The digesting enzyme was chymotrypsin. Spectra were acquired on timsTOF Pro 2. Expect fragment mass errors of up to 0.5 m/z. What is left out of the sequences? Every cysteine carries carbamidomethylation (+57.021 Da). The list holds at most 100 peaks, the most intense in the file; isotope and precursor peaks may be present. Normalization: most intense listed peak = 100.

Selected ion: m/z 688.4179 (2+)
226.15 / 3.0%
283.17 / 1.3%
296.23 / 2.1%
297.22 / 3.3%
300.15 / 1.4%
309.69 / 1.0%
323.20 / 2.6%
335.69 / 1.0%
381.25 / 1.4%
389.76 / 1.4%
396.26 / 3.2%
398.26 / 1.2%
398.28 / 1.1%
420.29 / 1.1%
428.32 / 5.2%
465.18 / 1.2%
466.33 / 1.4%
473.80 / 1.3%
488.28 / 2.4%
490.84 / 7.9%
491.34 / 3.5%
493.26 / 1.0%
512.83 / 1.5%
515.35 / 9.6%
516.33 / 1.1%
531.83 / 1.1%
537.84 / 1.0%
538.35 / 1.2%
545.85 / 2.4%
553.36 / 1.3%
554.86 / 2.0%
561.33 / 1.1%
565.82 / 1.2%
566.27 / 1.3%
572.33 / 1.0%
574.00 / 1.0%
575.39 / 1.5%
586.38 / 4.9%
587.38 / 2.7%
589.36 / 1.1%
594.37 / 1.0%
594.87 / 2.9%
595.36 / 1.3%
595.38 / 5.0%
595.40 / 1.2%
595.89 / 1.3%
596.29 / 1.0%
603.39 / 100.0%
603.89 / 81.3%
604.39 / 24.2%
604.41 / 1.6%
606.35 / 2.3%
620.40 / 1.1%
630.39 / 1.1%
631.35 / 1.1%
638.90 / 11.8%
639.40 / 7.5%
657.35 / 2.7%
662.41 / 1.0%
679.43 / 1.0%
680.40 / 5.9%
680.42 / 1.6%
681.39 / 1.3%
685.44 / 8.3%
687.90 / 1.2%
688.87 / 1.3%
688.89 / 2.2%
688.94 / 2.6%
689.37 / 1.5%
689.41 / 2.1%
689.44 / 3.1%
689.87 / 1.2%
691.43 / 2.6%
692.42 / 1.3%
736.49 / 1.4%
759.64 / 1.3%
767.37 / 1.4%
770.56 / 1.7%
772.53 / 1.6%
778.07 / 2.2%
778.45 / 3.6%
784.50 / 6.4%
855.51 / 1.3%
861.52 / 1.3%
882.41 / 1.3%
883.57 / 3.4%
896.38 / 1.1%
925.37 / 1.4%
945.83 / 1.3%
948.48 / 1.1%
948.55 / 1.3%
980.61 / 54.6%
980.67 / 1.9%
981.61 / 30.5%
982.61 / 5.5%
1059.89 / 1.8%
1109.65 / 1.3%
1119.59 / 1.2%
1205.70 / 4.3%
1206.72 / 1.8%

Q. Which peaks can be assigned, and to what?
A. y4 428.32; y5 515.35; y6 586.38; y7 685.44; y8 784.50; y9 883.57; y10 980.61; y10^2 490.84; y11^2 554.86; y12 1205.70; y12^2 603.39; y13^2 638.90; b4 396.26; b7 691.43; y11-H2O^2 545.85; y5 M+1 516.33; b7 M+1 692.42; y12 M+1 1206.72

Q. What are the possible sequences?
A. {"VAPQPVVVASPAKL": 0.99}

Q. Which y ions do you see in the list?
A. y4, y5, y6, y7, y8, y9, y10, y11, y12 and y13.

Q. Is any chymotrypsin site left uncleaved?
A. Count: 0.